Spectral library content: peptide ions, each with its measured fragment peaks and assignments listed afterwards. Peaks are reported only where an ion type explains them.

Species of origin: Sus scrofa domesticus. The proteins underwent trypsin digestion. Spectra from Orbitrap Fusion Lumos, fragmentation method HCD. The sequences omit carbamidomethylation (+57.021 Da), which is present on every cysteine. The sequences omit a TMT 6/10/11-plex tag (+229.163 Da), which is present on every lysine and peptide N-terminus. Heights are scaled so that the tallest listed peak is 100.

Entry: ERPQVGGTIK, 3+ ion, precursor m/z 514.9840
226.118 16 PQ internal
230.170 100 cleaved tag
258.160 7 b2 2+
287.191 11 y3-NH3 2+
298.174 11 b3-NH3 2+
306.687 8 b3 2+
359.212 20 b1
362.202 8 b4-NH3 2+
370.716 8 b4 2+
376.275 83 y1
477.272 7 b7 2+
489.359 33 y2
498.287 65 b2-NH3
527.795 21 b8 2+
590.406 8 y3
592.869 7 y9 2+
612.366 21 b3
647.429 18 y4
704.450 59 y5
723.398 41 b4-NH3
803.518 16 y6
822.464 7 b5-NH3
1026.589 17 a8
1028.627 10 y8
1036.572 8 b8-H2O
1054.584 13 b8
Probability: 99%

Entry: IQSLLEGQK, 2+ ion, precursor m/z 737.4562
230.170 100 cleaved tag
311.171 3 QSL-H2O internal
315.259 22 a1
329.181 4 QSL internal
343.254 26 b1
376.275 22 y1
443.318 4 a2
471.312 26 b2
504.334 6 y2
530.350 8 a3
540.334 5 b3-H2O
558.344 28 b3
561.355 26 y3
643.434 12 a4
653.417 4 b4-H2O
671.428 25 b4
672.388 3 y4-H2O
690.397 15 y4
756.517 3 a5
784.512 18 b5
803.481 16 y5
885.559 3 a6
913.554 14 b6
916.565 5 y6
970.575 6 b7
1003.596 10 y7
1098.632 4 b8
1114.627 4 y8-NH3
1131.655 10 y8
Probability: 99%

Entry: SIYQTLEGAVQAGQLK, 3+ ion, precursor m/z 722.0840
136.075 10 immonium Y
186.087 7 GQ internal
187.144 10 TL-CO internal
197.128 5 TL-H2O internal
200.102 6 QA internal
215.139 8 TL internal
228.134 14 VQ internal
230.170 64 cleaved tag
243.133 9 LE internal
257.124 8 QAG internal
258.108 5 EGA internal
299.171 5 AVQ internal
300.155 10 LEG internal
317.202 14 b1
376.276 78 y1
402.291 10 a2
430.286 42 b2
489.360 50 y2
565.354 6 a3
593.349 58 b3
600.392 8 y3-NH3
617.418 14 y3
657.413 7 y4-NH3
674.440 78 y4
745.476 53 y5
794.461 10 a5
804.445 48 b5-H2O
822.455 100 b5
856.509 18 y6-NH3
873.534 24 y6
907.544 6 a6
917.528 8 b6-H2O
935.539 23 b6
972.603 7 y7
1064.582 20 b7
1121.603 30 b8
1164.644 7 a9
1192.640 23 b9
Probability: 99%

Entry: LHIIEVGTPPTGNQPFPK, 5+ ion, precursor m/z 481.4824
110.071 2 immonium H
120.081 5 immonium F
171.113 2 TP-CO internal
172.071 2 GN internal
181.097 2 TP-H2O internal
199.107 2 TP internal
230.170 21 cleaved tag
237.168 6 y2 2+
240.660 6 b2 2+
243.134 3 IE internal
278.150 3 TPP-H2O internal
296.160 4 TPP internal
297.202 15 b3 2+
315.259 4 a1
343.254 14 b1
353.182 4 GTPP internal
353.744 13 b4 2+
370.172 3 PTGN internal
376.276 20 y1
418.266 47 b5 2+
452.318 5 a2
467.225 6 PPTGN internal
467.800 7 b6 2+
473.329 100 y2
496.311 12 b7 2+
498.230 2 PTGNQ internal
537.829 12 b8-H2O 2+
546.834 4 b8 2+
565.403 4 a3
593.397 34 b3
595.283 9 PPTGNQ internal
620.398 2 y3
706.481 11 b4
717.450 4 y4
835.524 13 b5
934.592 4 b6
991.613 4 b7
1074.650 5 b8-H2O
1092.660 4 b8
Probability: 99%

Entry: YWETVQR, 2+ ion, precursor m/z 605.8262
112.087 4 immonium R-NH3
136.076 6 immonium Y
158.092 12 y1-NH3
159.092 22 immonium W
173.128 7 TV-CO internal
175.119 76 y1
201.123 5 TV internal
228.134 8 VQ internal
230.170 100 cleaved tag
286.151 32 y2-NH3
303.177 12 y2
316.129 20 WE internal
365.239 29 a1
385.219 6 y3-NH3
393.234 57 b1
399.166 14 WET-H2O internal
402.246 8 y3
417.177 16 WET internal
486.267 5 y4-NH3
503.293 39 y4
551.318 11 a2
579.313 37 b2
632.336 15 y5
680.361 19 a3
708.355 91 b3
781.408 18 a4
791.392 36 b4-H2O
801.388 6 y6-NH3
809.402 73 b4
818.415 38 y6
880.476 11 a5
890.460 9 b5-H2O
908.471 12 b5
Probability: 99%